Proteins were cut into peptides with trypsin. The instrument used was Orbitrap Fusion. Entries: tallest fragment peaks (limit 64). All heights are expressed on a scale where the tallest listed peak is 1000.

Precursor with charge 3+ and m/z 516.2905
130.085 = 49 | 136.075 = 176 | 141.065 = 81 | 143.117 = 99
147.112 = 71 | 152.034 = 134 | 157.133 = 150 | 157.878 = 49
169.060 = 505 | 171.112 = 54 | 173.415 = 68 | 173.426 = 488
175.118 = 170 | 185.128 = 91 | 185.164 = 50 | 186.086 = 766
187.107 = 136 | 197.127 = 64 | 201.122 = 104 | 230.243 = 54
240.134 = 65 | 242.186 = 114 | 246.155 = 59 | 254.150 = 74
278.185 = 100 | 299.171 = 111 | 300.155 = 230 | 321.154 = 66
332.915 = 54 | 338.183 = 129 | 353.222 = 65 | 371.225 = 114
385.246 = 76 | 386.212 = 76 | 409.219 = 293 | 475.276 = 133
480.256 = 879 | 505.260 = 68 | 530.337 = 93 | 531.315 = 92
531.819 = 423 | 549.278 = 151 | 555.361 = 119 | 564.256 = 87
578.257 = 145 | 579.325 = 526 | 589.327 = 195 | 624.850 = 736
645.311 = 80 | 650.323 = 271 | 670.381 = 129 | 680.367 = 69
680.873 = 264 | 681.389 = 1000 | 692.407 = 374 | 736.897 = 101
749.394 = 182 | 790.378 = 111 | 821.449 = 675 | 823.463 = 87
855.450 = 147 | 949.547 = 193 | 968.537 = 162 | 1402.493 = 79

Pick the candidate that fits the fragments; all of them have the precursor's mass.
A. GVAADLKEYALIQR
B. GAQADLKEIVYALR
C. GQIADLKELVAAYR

GQIADLKELVAAYR, option C.

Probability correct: 99%
Matched peaks:
* 136.075 = Y immonium
* 143.117 = internal-VA-28
* 157.133 = internal-IA-28
* 169.060 = b2-17
* 171.112 = internal-VA
* 175.118 = y1
* 185.128 = internal-IA
* 186.086 = b2
* 242.186 = internal-LK
* 299.171 = b3
* 300.155 = internal-IAD
* 321.154 = y2-17
* 338.183 = y2
* 371.225 = internal-LKE
* 409.219 = y3
* 475.276 = y8^2
* 480.256 = y4
* 531.819 = y9^2
* 579.325 = y5
* 589.327 = y10^2
* 624.850 = y11^2
* 681.389 = y12^2
* 692.407 = y6
* 736.897 = y13-17^2
* 821.449 = y7
* 855.450 = b8
* 949.547 = y8
* 968.537 = b9